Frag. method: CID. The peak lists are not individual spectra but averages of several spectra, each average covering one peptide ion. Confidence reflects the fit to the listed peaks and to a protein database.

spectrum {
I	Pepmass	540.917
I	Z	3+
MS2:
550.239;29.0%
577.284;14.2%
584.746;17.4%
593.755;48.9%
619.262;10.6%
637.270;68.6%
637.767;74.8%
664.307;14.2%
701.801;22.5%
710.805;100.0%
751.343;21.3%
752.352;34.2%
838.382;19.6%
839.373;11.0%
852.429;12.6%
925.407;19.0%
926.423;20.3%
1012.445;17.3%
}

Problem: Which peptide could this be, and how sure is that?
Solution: SLFSSSSSSSSQHHR (prob. 0.99)

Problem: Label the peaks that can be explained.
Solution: 550.24 -> y10 2+, 577.28 -> y4, 584.75 -> y11-H2O 2+, 593.76 -> y11 2+, 637.27 -> y12 2+, 637.77 -> y12 2+ isotope, 664.31 -> y5, 701.80 -> y13-H2O 2+, 710.81 -> y13 2+, 751.34 -> y6, 838.38 -> y7, 839.37 -> y7 isotope, 925.41 -> y8, 926.42 -> y8 isotope, 1012.45 -> y9

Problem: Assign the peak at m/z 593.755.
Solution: m/z 593.755 is labelled y11 2+, which refers to the last 11 residues (SSSSSSSQHHR), charge 2+.